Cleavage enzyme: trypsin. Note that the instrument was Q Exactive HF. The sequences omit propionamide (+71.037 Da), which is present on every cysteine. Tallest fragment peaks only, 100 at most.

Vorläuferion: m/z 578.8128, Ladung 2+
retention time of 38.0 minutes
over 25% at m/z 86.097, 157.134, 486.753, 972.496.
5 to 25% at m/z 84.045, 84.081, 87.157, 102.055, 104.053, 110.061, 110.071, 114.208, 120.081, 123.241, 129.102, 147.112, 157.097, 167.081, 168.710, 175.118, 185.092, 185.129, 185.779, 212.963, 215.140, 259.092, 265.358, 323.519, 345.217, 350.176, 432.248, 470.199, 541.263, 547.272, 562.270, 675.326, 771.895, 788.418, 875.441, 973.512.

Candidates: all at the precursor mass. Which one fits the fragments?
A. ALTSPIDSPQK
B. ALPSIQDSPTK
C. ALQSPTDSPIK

The answer is B, ALPSIQDSPTK.

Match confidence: 99%
What each peak is:
immonium Q-NH3	84.045
immonium K-NH3	84.081
immonium L/I	86.097
y1-H2O	129.102
y1	147.112
PS-CO internal	157.097
a2	157.134
PS-H2O internal	167.081
PS internal	185.092
b2	185.129
y3	345.217
y4	432.248
y9^2+	486.753
PSIQD internal	541.263
y5	547.272
y6	675.326
y7	788.418
y8	875.441
y9	972.496